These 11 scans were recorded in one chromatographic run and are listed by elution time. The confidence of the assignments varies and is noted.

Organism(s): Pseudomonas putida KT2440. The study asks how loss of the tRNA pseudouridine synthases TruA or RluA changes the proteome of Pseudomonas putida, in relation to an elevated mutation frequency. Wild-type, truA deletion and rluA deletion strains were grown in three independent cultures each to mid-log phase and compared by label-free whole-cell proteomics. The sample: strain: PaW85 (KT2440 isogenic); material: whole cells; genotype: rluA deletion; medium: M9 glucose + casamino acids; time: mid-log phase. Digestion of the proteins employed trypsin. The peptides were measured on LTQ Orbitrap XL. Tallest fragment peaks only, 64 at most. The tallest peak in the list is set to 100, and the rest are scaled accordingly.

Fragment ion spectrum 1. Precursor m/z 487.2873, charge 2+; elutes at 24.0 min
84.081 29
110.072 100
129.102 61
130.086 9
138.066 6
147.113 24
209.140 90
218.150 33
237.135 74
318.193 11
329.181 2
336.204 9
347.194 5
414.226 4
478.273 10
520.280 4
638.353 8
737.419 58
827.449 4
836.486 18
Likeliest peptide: KKAVAEEAK
How sure: medium
Other possibilities: KKLEEAGAK [very low]
More than one sequence is compatible with the scan.
Matched peaks for the leading candidate:
  84.081 imm K-NH3
  129.102 y1-H2O
  130.086 y1-NH3
  147.113 y1
  218.150 y2
  329.181 y3-H2O
  347.194 y3
  478.273 prec-H2O 2+
  827.449 b8

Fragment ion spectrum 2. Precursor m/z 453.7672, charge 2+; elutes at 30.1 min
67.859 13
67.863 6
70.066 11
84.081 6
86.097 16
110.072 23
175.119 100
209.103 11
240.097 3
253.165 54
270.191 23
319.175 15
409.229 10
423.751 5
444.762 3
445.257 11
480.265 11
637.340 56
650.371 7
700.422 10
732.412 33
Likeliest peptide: no confident match

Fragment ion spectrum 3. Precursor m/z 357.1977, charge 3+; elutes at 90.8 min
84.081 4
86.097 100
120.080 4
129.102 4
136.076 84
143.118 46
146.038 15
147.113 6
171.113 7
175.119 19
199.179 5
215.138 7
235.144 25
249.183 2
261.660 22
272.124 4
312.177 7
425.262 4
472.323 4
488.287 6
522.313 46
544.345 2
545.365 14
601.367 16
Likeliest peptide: YVDGLPLHR
How sure: medium
Matched peaks:
  86.097 imm L/I
  136.076 imm Y
  143.118 internal GL-CO
  171.113 internal GL
  175.119 y1
  235.144 a2
  261.660 y4 2+
  272.124 internal VDG
  312.177 y2
  425.262 y3
  522.313 y4

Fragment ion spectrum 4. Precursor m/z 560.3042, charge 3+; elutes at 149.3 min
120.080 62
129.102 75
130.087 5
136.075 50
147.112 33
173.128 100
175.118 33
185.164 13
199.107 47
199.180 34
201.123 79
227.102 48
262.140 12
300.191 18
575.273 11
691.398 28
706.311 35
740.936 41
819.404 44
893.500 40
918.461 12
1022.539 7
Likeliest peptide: unidentified

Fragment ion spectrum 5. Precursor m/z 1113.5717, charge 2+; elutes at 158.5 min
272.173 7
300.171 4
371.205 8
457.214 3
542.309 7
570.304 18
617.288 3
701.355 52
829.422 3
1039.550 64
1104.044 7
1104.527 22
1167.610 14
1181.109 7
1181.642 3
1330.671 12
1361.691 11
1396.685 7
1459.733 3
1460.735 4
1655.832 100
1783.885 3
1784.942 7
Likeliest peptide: WLAAGAPVEYQPIQPSAAEAR isolated at M+1
How sure: fairly high
PTMs: none
Bonds covered: 10 of 20
Matched peaks:
  272.173 a2
  300.171 b2
  371.205 b3
  542.309 a6
  570.304 b6
  617.288 internal PVEYQ
  701.355 y7
  829.422 y8
  1039.550 y10
  1104.044 prec-H2O 2+
  1167.610 y11
  1330.671 y12
  1459.733 y13
  1460.735 y13 iso1
  1655.832 y15
  1783.885 y17

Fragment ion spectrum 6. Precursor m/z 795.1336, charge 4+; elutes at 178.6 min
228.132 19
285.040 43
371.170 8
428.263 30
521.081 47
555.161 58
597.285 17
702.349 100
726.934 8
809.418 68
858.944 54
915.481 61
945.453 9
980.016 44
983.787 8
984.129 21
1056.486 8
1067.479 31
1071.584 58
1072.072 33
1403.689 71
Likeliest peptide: unassigned

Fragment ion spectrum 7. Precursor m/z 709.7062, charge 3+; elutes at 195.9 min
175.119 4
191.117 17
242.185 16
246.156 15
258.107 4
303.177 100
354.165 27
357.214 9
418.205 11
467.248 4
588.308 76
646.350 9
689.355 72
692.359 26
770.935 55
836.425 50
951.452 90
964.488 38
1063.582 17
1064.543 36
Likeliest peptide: IKKPMNFGFLDFTGLDQR
How sure: high
PTMs: none
Bonds covered: 9 of 17
Matched peaks:
  175.119 y1
  242.185 b2
  303.177 y2
  418.205 y3
  588.308 y5
  646.350 b11 2+
  689.355 y6
  836.425 y7
  951.452 y8
  1063.582 b9
  1064.543 y9

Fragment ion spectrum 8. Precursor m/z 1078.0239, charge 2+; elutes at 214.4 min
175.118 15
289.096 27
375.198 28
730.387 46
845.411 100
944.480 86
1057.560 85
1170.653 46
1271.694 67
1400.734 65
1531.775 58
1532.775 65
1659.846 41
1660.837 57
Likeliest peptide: no peptide assigned

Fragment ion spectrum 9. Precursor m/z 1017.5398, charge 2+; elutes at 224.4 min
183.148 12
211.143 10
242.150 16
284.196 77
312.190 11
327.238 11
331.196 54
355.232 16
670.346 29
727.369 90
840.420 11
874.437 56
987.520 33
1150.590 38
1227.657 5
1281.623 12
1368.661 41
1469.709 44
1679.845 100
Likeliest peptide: LGIAPLTSMYLFGPNQPSK
How sure: high
PTMs: none
Bonds covered: 11 of 18
Matched peaks:
  183.148 internal PL-CO
  211.143 internal PL
  242.150 internal GIA
  284.196 b3
  312.190 internal PLT
  327.238 a4
  331.196 y3
  355.232 b4
  670.346 y6
  727.369 y7
  840.420 y15 2+
  874.437 y8
  987.520 y9
  1150.590 y10
  1281.623 y11
  1368.661 y12
  1469.709 y13
  1679.845 y15

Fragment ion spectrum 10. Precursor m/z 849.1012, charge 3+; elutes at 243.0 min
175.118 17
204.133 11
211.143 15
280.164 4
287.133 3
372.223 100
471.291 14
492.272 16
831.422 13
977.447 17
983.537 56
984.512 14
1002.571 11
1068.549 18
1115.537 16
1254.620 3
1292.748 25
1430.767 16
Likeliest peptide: QLPVAASMEGMPSIMFDGIVVPAGK
How sure: low
Matched peaks:
  204.133 y2
  211.143 internal LP
  372.223 y4
  471.291 y5
  492.272 b5-NH3
  1002.571 y10
  1115.537 b11
  1430.767 y14

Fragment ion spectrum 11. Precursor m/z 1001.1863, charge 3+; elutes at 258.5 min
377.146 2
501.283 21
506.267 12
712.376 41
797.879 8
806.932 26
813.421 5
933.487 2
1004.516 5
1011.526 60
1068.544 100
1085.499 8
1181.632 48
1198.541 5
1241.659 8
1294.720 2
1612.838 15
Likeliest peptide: LIKNDFMAAFNDVDLILGPTTPNPAWK
How sure: fairly high
PTMs: none
Bonds covered: 10 of 26
Matched peaks:
  377.146 internal NDF
  501.283 y4
  506.267 y9 2+
  712.376 y6
  797.879 b14 2+
  813.421 y7
  933.487 b8
  1004.516 b9
  1011.526 y9
  1068.544 y10
  1181.632 y11
  1294.720 y12